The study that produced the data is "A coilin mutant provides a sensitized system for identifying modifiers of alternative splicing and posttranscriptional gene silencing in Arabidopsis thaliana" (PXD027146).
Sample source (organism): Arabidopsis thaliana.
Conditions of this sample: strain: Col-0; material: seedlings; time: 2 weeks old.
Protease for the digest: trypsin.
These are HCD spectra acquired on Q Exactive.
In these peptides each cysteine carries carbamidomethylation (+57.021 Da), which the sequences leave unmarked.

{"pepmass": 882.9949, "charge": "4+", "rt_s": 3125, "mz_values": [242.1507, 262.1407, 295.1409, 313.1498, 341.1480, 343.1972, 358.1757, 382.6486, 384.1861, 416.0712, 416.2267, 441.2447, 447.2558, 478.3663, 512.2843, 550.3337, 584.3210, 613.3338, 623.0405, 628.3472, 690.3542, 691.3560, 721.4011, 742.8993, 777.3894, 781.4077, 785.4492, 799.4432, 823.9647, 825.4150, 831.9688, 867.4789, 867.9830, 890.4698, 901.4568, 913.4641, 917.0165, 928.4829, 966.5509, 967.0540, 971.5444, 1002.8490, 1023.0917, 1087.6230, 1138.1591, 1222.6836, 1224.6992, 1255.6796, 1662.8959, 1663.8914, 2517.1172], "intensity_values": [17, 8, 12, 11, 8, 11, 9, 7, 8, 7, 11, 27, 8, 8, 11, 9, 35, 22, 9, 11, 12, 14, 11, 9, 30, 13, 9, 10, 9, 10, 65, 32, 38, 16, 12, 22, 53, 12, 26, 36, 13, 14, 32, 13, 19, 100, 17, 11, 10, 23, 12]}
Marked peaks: none made
Ranking: none found
Precursor neutral mass: 3527.950 Da